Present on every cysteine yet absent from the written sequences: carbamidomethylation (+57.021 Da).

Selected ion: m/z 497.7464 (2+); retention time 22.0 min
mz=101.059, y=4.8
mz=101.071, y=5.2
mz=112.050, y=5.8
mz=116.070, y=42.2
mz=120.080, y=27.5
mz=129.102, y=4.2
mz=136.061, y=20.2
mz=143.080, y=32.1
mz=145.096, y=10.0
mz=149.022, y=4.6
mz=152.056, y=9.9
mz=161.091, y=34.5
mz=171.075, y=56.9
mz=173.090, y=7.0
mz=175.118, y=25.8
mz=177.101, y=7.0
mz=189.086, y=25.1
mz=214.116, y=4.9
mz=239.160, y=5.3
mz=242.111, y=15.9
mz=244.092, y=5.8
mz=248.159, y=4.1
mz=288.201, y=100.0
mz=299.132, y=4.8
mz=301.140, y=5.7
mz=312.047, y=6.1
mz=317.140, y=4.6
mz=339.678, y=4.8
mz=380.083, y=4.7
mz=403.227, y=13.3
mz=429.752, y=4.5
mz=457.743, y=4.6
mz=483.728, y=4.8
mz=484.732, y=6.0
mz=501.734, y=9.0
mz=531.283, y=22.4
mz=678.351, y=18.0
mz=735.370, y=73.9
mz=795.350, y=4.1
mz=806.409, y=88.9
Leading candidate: STAGFQDIR
Confidence: 99%
Also possible: nothing close
Modifications: none
Chemical formula: C42H67N13O15
Explained intensity: 74%
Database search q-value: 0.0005
Observed mass: 993.478 Da
Peak labels: 101.071: immonium Q | 120.080: immonium F | 145.096: internal TA-CO | 161.091: a2 | 171.075: b2-H2O | 173.090: internal TA | 175.118: y1 | 189.086: b2 | 242.111: b3-H2O | 244.092: internal QD | 288.201: y2 | 299.132: b4-H2O | 317.140: b4 | 339.678: y5++ | 403.227: y3 | 531.283: y4 | 678.351: y5 | 735.370: y6 | 806.409: y7

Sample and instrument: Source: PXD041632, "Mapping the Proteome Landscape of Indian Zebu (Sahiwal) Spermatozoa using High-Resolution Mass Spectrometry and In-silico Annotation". The sample was obtained from Bos taurus. Protease: trypsin. The instrument used was maXis.